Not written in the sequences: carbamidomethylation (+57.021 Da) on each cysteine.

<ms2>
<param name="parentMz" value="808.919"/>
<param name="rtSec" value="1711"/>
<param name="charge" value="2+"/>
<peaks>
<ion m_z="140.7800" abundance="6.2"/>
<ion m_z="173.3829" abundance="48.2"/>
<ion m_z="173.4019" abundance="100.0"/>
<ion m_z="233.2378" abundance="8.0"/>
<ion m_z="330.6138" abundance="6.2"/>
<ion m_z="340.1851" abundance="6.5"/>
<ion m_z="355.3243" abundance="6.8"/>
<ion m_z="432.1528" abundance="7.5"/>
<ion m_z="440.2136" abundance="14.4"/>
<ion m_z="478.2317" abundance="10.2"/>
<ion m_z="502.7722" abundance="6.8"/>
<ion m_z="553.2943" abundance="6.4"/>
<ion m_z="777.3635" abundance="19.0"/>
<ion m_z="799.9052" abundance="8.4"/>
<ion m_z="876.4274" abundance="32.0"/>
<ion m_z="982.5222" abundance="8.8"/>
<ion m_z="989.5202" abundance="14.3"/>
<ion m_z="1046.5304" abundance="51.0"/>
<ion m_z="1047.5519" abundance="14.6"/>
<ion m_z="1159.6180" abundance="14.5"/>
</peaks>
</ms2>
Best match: LDGATIGIVANNPM[Oxidation]SK
Assignment confidence: 90%
Mods: oxidation on M14
Molecular formula: C68H117N19O24S
Intensity explained: 44%
From protein: Methylmalonyl-CoA carboxyltransferase 12S subunit (FEAC_22110, A0A0D8FUT2)
Residues: 304-319
Order not fixed by the main ion series: L1-T5, A10-N12, P13-K16
Ions assigned:
478.2317,y4
777.3635,y7
876.4274,y8
989.5202,y9
1046.5304,y10
1159.6180,y11
440.2136,b5-H2O
553.2943,b6-H2O
799.9052,p-H2O++

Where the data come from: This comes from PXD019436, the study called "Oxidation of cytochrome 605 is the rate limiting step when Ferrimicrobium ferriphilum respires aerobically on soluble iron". The sample was prepared from Ferrimicrobium acidiphilum DSM 19497. The sample: run type: fraction series; strain: DSM 19497; material: cells; fraction: basic reverse phase fraction 09. Protease used: trypsin. Run on Orbitrap Fusion, fragmented with HCD.